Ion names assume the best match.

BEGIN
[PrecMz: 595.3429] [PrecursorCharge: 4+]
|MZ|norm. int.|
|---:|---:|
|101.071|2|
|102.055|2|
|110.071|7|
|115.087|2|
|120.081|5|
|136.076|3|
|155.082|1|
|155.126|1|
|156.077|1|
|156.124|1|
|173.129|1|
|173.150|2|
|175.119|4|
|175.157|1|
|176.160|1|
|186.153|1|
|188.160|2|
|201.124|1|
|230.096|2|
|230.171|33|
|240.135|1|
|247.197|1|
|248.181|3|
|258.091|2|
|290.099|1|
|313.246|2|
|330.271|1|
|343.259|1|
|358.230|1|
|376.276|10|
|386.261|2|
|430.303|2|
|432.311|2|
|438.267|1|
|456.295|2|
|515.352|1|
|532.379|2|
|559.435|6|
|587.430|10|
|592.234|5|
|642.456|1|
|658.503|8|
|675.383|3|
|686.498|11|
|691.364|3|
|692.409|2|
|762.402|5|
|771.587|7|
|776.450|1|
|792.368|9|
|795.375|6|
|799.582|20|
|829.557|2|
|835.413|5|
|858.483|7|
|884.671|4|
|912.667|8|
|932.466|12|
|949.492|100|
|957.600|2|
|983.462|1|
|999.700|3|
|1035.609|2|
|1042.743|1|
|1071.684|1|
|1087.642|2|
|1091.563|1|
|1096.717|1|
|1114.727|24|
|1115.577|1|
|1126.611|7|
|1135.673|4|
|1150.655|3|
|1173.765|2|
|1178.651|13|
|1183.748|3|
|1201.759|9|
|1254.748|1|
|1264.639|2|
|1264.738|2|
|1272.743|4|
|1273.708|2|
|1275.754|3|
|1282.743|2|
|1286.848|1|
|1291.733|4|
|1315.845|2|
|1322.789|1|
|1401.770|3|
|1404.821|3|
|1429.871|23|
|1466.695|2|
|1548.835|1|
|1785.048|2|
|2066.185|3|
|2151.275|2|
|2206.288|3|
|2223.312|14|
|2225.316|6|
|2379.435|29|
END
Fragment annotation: 173.13 = internal-IS-CO | 201.12 = internal-IS | 230.10 = internal-PC[Carbamidomethyl]-CO | 230.17 = whole tag | 258.09 = internal-PC[Carbamidomethyl] | 290.10 = internal-SDS | 376.28 = y1 | 515.35 = y2-NH3 | 532.38 = y2 | 559.44 = a1 | 587.43 = b1 | 658.50 = a2 | 675.38 = y3-NH3 | 686.50 = b2 | 692.41 = y3 | 771.59 = a3 | 799.58 = b3 | 835.41 = y4-NH3 | 884.67 = a4 | 912.67 = b4 | 932.47 = y5-NH3 | 949.49 = y5 | 999.70 = b5 | 1096.72 = b6-H2O | 1114.73 = b6 | 1173.77 = a7 | 1183.75 = b7-H2O | 1201.76 = b7 | 1264.64 = y8 | 1429.87 = b9 | 1466.70 = y10
Leading candidate: [TMT6plex]-K[TMT6plex]VLISDSLDPC[Carbamidomethyl]C[Carbamidomethyl]RK[TMT6plex] - firm, 99%
Precursor error: -0.2 ppm
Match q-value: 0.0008
Protein: D-3-phosphoglycerate dehydrogenase (PHGDH, O43175)
Position in protein: 8-21
Observed mass: 2377.342 Da
Residues the ladder does not order: L8-D9, P10-C11

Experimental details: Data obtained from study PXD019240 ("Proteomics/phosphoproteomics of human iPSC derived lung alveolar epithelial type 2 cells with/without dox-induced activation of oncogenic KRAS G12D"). Species: Homo sapiens. enzyme=trypsin. Instrument: Q Exactive HF-X. Peaks come from MaxQuant's processed lists, in which most multiply charged fragments are given as 1+.